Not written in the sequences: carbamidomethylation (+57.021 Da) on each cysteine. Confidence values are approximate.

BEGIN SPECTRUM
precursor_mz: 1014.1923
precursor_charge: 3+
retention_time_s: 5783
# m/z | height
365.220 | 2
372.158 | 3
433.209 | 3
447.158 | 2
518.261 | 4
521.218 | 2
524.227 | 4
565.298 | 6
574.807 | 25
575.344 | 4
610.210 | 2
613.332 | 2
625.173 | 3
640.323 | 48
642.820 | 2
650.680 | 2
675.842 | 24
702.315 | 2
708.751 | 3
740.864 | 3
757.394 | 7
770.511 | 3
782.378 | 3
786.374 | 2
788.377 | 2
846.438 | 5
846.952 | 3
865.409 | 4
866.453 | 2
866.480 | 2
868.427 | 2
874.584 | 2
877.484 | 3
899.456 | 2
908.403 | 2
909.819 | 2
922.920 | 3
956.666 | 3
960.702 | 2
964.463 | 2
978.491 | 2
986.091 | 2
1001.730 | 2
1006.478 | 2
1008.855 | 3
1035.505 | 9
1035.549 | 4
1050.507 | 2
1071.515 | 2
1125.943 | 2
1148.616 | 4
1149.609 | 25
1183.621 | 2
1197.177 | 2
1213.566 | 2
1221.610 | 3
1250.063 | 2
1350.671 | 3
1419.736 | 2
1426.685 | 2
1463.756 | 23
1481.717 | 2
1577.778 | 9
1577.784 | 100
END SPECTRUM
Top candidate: [Gln->pyro-Glu]-QRPTGDNIIGIMALPPVAYEEVQGITM[Oxidation]K
Match confidence: fairly high
Modified residues: cyclisation to pyroglutamate on the N-terminus and oxidation on M27
Chemical formula: C134H218N34O42S2
Precursor mass error: +4.6 ppm
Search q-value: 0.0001
Protein: Inter-alpha-trypsin inhibitor heavy chain H3-like (LOC110494030, A0A8C7VP41)
Annotation: y14 (1577.784) | b12^2+ (640.323) | b11^2+ (574.807) | b13^2+ (675.842) | b14 (1463.756) | b10 (1035.505) | y5 (565.298) | b8 (865.409) | b10^2+ (518.261) | b8^2+ (433.209) | b13 (1350.671) | y13^2+ (740.864) | b9 (978.491) | y10 (1213.566) | int. YEEV (521.218) | y9 (1050.507)

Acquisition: Cleaved with trypsin. Source instrument: timsTOF Pro.